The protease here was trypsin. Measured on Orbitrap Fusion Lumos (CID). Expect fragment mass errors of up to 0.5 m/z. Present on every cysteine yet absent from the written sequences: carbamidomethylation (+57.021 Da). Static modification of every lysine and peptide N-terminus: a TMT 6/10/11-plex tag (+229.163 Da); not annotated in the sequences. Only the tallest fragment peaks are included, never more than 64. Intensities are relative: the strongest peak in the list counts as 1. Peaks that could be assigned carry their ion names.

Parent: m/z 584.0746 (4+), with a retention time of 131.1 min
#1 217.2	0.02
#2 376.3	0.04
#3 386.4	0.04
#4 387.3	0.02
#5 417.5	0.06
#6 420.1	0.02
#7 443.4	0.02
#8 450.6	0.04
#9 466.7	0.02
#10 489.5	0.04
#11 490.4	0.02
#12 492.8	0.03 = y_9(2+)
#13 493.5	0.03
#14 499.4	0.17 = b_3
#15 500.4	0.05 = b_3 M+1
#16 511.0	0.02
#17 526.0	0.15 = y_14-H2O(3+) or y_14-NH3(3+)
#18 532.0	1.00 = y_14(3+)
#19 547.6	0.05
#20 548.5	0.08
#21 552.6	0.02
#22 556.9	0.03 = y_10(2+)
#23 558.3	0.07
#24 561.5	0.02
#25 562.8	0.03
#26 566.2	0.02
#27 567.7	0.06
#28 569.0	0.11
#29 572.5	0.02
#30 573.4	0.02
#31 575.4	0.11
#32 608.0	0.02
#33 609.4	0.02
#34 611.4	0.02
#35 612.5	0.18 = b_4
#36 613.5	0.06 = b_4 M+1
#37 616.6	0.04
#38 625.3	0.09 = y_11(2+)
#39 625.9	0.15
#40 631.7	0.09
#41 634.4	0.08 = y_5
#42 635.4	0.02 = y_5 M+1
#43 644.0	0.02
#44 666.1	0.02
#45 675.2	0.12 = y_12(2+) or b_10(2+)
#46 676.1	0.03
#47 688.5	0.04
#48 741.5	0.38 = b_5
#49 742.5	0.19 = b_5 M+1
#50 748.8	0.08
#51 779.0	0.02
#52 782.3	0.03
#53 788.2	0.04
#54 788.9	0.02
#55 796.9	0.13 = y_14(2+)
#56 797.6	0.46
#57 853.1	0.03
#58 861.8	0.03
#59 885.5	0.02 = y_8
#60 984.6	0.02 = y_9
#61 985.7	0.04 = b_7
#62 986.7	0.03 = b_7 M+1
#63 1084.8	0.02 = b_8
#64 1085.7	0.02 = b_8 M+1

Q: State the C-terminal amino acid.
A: Arginine, symbol R.

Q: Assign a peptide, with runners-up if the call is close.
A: GVLLEPFVHQVGGHSCVLR
Confidence: 99%

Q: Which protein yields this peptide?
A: Inositol hexakisphosphate kinase 2 (IP6K2, Q9UHH9), residues 16 to 34.

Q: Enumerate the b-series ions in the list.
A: b3, b4, b5, b7 and b8.